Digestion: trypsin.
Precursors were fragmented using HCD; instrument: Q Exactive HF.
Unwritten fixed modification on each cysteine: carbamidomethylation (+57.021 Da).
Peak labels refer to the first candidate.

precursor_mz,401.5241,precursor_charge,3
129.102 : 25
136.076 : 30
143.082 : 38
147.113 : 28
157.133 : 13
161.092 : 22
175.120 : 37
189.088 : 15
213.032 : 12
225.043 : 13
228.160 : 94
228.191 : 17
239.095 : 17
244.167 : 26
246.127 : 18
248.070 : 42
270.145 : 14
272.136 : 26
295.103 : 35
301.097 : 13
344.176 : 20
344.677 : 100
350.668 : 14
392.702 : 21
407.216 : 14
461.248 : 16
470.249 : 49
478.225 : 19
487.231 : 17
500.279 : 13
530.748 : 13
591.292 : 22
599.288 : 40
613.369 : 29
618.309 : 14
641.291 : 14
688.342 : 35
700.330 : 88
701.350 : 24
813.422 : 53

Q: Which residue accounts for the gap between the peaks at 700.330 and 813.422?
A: The residue mass of leucine or isoleucine (L/I) is 113.084, which matches the gap of 113.092.

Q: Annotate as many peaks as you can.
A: 175.120 [y1], 470.249 [y4], 599.288 [y5], 700.330 [y6], 350.668 [y6^2], 813.422 [y7], 407.216 [y7^2], 487.231 [y8^2], 530.748 [y9^2], 143.082 [b2], 478.225 [y8-H2O^2]

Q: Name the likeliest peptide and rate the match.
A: AASCLTEGTHR
Reliability: high, 99%
Not ruled out: -

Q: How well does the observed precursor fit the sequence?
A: The mass error is -0.4 ppm, as the calculated m/z is 401.5243.

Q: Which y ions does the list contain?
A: y1, y4, y5, y6, y7, y8 and y9.

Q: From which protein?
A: NIF3-like protein 1 (NIF3L1, A0A9L0SA75), residues 175 to 185; it is shared, with other genes numbering 1.

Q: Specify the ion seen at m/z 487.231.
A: The peak at m/z 487.231 belongs to y8^2, i.e. the last 8 residues (CLTEGTHR), charge 2+.